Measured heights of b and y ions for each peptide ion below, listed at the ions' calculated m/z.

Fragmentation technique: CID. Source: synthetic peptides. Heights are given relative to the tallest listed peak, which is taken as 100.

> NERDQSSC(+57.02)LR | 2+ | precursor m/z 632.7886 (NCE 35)
- x=244.093 y=8 b_2
- x=288.203 y=9 y_2
- x=322.143 y=1 b_5++
- x=400.194 y=48 b_3
- x=409.175 y=7 b_7++
- x=433.195 y=11 y_7++
- x=448.234 y=8 y_3
- x=489.191 y=5 b_8++
- x=511.246 y=100 y_8++
- x=515.221 y=84 b_4
- x=535.266 y=16 y_4
- x=575.767 y=50 y_9++
- x=622.298 y=24 y_5
- x=643.279 y=12 b_5
- x=730.311 y=6 b_6
- x=750.356 y=70 y_6
- x=817.344 y=6 b_7
- x=865.383 y=68 y_7
- x=977.374 y=13 b_8
- x=1021.484 y=3 y_8
- x=1090.458 y=38 b_9

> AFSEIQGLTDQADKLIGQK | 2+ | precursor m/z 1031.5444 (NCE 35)
- x=306.145 y=1 b_3
- x=332.193 y=30 y_3
- x=435.187 y=6 b_4
- x=445.277 y=21 y_4
- x=548.271 y=11 b_5
- x=558.306 y=23 y_10++
- x=558.361 y=23 y_5
- x=676.330 y=8 b_6
- x=686.456 y=43 y_6
- x=693.883 y=2 y_13++
- x=733.352 y=9 b_7
- x=757.912 y=10 y_14++
- x=801.483 y=21 y_7
- x=809.410 y=14 b_15++
- x=846.436 y=27 b_8
- x=865.952 y=2 b_16++
- x=872.520 y=17 y_8
- x=878.976 y=6 y_16++
- x=894.462 y=4 b_17++
- x=947.483 y=18 b_9
- x=958.492 y=5 b_18++
- x=1000.579 y=100 y_9
- x=1062.510 y=12 b_10
- x=1115.605 y=30 y_10
- x=1190.569 y=15 b_11
- x=1216.653 y=63 y_11
- x=1261.606 y=11 b_12
- x=1329.737 y=16 y_12
- x=1376.633 y=16 b_13
- x=1386.759 y=51 y_13
- x=1504.728 y=5 b_14
- x=1514.817 y=11 y_14
- x=1617.812 y=7 b_15
- x=1627.901 y=5 y_15
- x=1730.896 y=12 b_16
- x=1787.917 y=2 b_17
- x=1843.976 y=1 y_17

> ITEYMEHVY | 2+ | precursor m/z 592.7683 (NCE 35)
- x=182.081 y=6 y_1
- x=215.139 y=21 b_2
- x=274.129 y=1 y_4++
- x=281.150 y=5 y_2
- x=339.649 y=2 y_5++
- x=344.182 y=6 b_3
- x=418.208 y=14 y_3
- x=421.181 y=1 y_6++
- x=452.697 y=7 b_7++
- x=485.702 y=3 y_7++
- x=502.231 y=15 b_8++
- x=507.245 y=9 b_4
- x=536.226 y=12 y_8++
- x=547.251 y=21 y_4
- x=638.285 y=7 b_5
- x=678.292 y=34 y_5
- x=767.328 y=5 b_6
- x=841.355 y=55 y_6
- x=904.387 y=11 b_7
- x=970.398 y=100 y_7
- x=1003.455 y=26 b_8
- x=1071.445 y=24 y_8

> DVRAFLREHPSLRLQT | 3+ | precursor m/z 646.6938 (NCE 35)
- x=186.106 y=1 b_3++
- x=215.103 y=2 b_2
- x=248.124 y=1 y_2
- x=259.158 y=1 y_4++
- x=295.158 y=1 b_5++
- x=315.700 y=1 y_5++
- x=351.700 y=1 b_6++
- x=359.216 y=1 y_6++
- x=361.208 y=2 y_3
- x=371.204 y=7 b_3
- x=407.743 y=12 y_7++
- x=429.751 y=20 b_7++
- x=442.241 y=2 b_4
- x=476.272 y=5 y_8++
- x=494.272 y=14 b_8++
- x=517.309 y=6 y_4
- x=540.793 y=14 y_9++
- x=562.802 y=29 b_9++
- x=589.309 y=13 b_5
- x=630.393 y=10 y_5
- x=675.386 y=10 y_11++
- x=702.393 y=14 b_6
- x=711.386 y=15 b_12++
- x=717.425 y=16 y_6
- x=748.920 y=13 y_12++
- x=784.439 y=98 y_13++
- x=789.437 y=13 b_13++
- x=814.478 y=100 y_7
- x=845.979 y=12 b_14++
- x=858.494 y=4 b_7
- x=862.489 y=2 y_14++
- x=951.537 y=35 y_8
- x=987.537 y=1 b_8
- x=1080.580 y=12 y_9
- x=1124.596 y=1 b_9
- x=1236.681 y=1 y_10
- x=1308.681 y=1 b_11
- x=1421.765 y=1 b_12